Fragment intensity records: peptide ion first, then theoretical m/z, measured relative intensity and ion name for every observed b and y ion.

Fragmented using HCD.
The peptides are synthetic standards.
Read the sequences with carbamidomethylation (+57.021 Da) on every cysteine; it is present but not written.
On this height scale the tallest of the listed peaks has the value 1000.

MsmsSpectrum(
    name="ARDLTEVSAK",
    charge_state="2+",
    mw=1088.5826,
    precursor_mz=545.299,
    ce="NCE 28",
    mass=np.array([943.484, 872.447, 862.452, 785.415, 747.425, 686.347, 634.341, 557.304, 533.293, 509.780, 472.246, 456.257, 436.727, 404.250, 393.211, 343.677, 343.172, 305.182, 228.146, 218.150, 147.113]),
    I=np.array([811, 606, 215, 649, 98, 1000, 96, 127, 74, 32, 18, 47, 171, 504, 107, 46, 132, 806, 119, 680, 924]),
    label=["b(9)", "b(8)", "y(8)", "b(7)", "y(7)", "b(6)", "y(6)", "b(5)", "y(5)", "y(9)^2", "b(9)^2", "b(4)", "b(8)^2", "y(4)", "b(7)^2", "b(6)^2", "b(3)", "y(3)", "b(2)", "y(2)", "y(1)"]
)

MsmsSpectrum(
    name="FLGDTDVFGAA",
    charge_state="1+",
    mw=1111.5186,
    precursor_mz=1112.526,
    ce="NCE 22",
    mass=np.array([1023.478, 952.441, 895.420, 852.373, 748.351, 680.325, 649.283]),
    I=np.array([1000, 318, 767, 141, 999, 74, 235]),
    label=["b(10)", "b(9)", "b(8)", "y(9)", "b(7)", "y(7)", "b(6)"]
)

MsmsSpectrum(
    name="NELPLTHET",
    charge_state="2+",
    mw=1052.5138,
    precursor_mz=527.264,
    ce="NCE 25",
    mass=np.array([939.478, 934.463, 810.436, 805.420, 697.352, 668.361, 600.299, 567.314, 487.215, 470.243, 467.735, 454.230, 405.721, 403.214, 386.167, 357.177, 349.179, 249.108, 244.093, 120.066]),
    I=np.array([6, 2, 267, 3, 1000, 3, 26, 2, 52, 3, 7, 6, 52, 2, 42, 424, 110, 3, 576, 4]),
    label=["y(8)", "b(8)", "y(7)", "b(7)", "y(6)", "b(6)", "y(5)", "b(5)", "y(4)", "y(8)^2", "b(8)^2", "b(4)", "y(7)^2", "b(7)^2", "y(3)", "b(3)", "y(6)^2", "y(2)", "b(2)", "y(1)"]
)

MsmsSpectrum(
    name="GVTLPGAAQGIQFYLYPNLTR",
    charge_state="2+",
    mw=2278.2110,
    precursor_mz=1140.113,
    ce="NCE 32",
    mass=np.array([1908.997, 1811.944, 1754.922, 1683.885, 1612.848, 1484.790, 1427.768, 1314.684, 1186.625, 1039.557, 965.541, 955.002, 876.494, 852.457, 763.410, 667.377, 600.346, 596.340, 389.251, 371.229, 276.167, 258.145, 175.119, 157.097]),
    I=np.array([827, 112, 51, 250, 328, 612, 119, 494, 319, 363, 35, 629, 316, 57, 498, 33, 1000, 92, 39, 43, 54, 901, 73, 165]),
    label=["y(17)", "y(16)", "y(15)", "y(14)", "y(13)", "y(12)", "y(11)", "y(10)", "y(9)", "y(8)", "b(11)", "y(17)^2", "y(7)", "b(10)", "y(6)", "b(8)", "y(5)", "b(7)", "y(3)", "b(4)", "y(2)", "b(3)", "y(1)", "b(2)"]
)

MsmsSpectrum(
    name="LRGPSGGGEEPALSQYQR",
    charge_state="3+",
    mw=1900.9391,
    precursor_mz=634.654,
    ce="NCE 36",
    mass=np.array([1108.538, 1091.548, 962.505, 940.448, 865.453, 811.406, 794.416, 788.374, 682.363, 681.331, 625.342, 594.299, 568.320, 554.773, 519.254, 511.299, 481.756, 470.728, 466.241, 406.206, 341.685, 327.214, 303.178, 270.192, 175.119]),
    I=np.array([139, 33, 710, 594, 433, 574, 599, 11, 554, 1000, 135, 210, 71, 23, 53, 52, 157, 33, 192, 64, 25, 22, 81, 73, 161]),
    label=["b(12)", "y(9)", "y(8)", "b(10)", "y(7)", "b(9)", "y(6)", "y(15)^2", "b(8)", "y(5)", "b(7)", "y(4)", "b(6)", "b(12)^2", "b(11)^2", "b(5)", "y(8)^2", "b(10)^2", "y(3)", "b(9)^2", "b(8)^2", "b(3)", "y(2)", "b(2)", "y(1)"]
)

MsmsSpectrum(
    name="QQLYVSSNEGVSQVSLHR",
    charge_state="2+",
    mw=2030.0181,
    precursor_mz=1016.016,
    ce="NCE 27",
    mass=np.array([1661.824, 1498.761, 1399.692, 1312.660, 1225.628, 982.543, 826.453, 700.350, 512.294, 425.262, 370.208, 312.178, 257.124, 175.119]),
    I=np.array([381, 405, 1000, 319, 191, 212, 309, 195, 308, 187, 288, 303, 328, 204]),
    label=["y(15)", "y(14)", "y(13)", "y(12)", "y(11)", "y(9)", "y(7)", "y(13)^2", "y(4)", "y(3)", "b(3)", "y(2)", "b(2)", "y(1)"]
)

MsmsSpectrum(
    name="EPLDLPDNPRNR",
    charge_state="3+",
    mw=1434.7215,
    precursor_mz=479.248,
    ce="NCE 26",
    mass=np.array([868.438, 771.386, 665.350, 656.359, 653.847, 605.320, 548.778, 542.316, 491.265, 434.723, 386.196, 328.683, 289.162, 271.662, 227.103, 223.135, 175.119]),
    I=np.array([3, 2, 1, 5, 7, 315, 628, 6, 583, 1000, 39, 196, 3, 11, 5, 1, 10]),
    label=["y(7)", "y(6)", "b(6)", "y(5)", "y(11)^2", "y(10)^2", "y(9)^2", "y(4)", "y(8)^2", "y(7)^2", "y(6)^2", "y(5)^2", "y(2)", "y(4)^2", "b(2)", "y(3)^2", "y(1)"]
)

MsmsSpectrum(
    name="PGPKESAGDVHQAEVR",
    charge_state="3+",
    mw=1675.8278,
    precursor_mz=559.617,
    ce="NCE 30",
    mass=np.array([938.458, 839.389, 790.395, 761.884, 739.385, 702.331, 649.310, 637.810, 602.326, 584.789, 541.273, 538.262, 474.267, 419.730, 370.196, 274.187, 175.119, 155.081]),
    I=np.array([298, 572, 167, 100, 280, 306, 297, 120, 615, 140, 120, 326, 302, 1000, 597, 326, 166, 173]),
    label=["b(10)", "b(9)", "y(15)^2", "y(14)^2", "y(6)", "b(14)^2", "y(12)^2", "b(13)^2", "y(5)", "y(11)^2", "y(10)^2", "b(11)^2", "y(4)", "y(7)^2", "y(6)^2", "y(2)", "y(1)", "b(2)"]
)

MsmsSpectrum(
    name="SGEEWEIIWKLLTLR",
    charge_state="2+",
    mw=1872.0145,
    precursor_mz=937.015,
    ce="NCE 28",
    mass=np.array([1470.883, 1284.804, 1155.761, 1042.677, 929.593, 831.352, 800.466, 743.514, 735.945, 718.268, 615.419, 589.225, 578.384, 502.335, 403.146, 288.203, 274.103, 175.119]),
    I=np.array([83, 294, 437, 609, 637, 307, 78, 136, 290, 350, 362, 91, 92, 123, 284, 442, 86, 1000]),
    label=["y(11)", "y(10)", "y(9)", "y(8)", "y(7)", "b(7)", "y(12)^2", "y(6)", "y(11)^2", "b(6)", "y(5)", "b(5)", "y(9)^2", "y(4)", "b(4)", "y(2)", "b(3)", "y(1)"]
)

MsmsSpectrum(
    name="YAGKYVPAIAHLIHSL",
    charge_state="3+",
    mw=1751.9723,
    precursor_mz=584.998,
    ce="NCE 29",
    mass=np.array([1397.794, 1333.763, 1071.631, 1034.567, 974.578, 963.530, 903.541, 850.446, 811.446, 795.462, 790.457, 767.930, 759.943, 731.432, 719.420, 699.401, 682.356, 667.385, 642.859, 586.317, 585.853, 583.287, 582.361, 536.319, 517.787, 487.793, 482.269, 469.277, 452.274, 425.727, 395.732, 390.208, 360.214, 356.193, 341.682, 292.129, 235.142, 235.108, 219.134, 132.102, 110.071]),
    I=np.array([22, 17, 344, 185, 63, 134, 76, 505, 44, 64, 347, 252, 236, 54, 387, 389, 356, 186, 361, 449, 219, 124, 269, 1000, 40, 18, 107, 260, 174, 158, 290, 119, 380, 424, 17, 88, 223, 389, 688, 190, 717]),
    label=["b(13)", "y(12)", "y(10)", "b(10)", "y(9)", "b(9)", "y(8)", "b(8)", "b(15)^2", "y(15)^2", "y(7)", "b(14)^2", "y(14)^2", "y(13)^2", "y(6)", "b(13)^2", "b(6)", "y(12)^2", "b(12)^2", "b(11)^2", "y(11)^2", "b(5)", "y(5)", "y(10)^2", "b(10)^2", "y(9)^2", "b(9)^2", "y(4)", "y(8)^2", "b(8)^2", "y(7)^2", "b(7)^2", "y(6)^2", "y(3)", "b(6)^2", "b(3)", "y(4)^2", "b(2)", "y(2)", "y(1)", "immonium H"]
)

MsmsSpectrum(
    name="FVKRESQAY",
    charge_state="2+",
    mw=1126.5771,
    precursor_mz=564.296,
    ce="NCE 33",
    mass=np.array([946.510, 881.448, 660.383, 473.759, 247.144, 182.081]),
    I=np.array([656, 1000, 594, 922, 718, 875]),
    label=["b(8)", "y(7)", "b(5)", "b(8)^2", "b(2)", "y(1)"]
)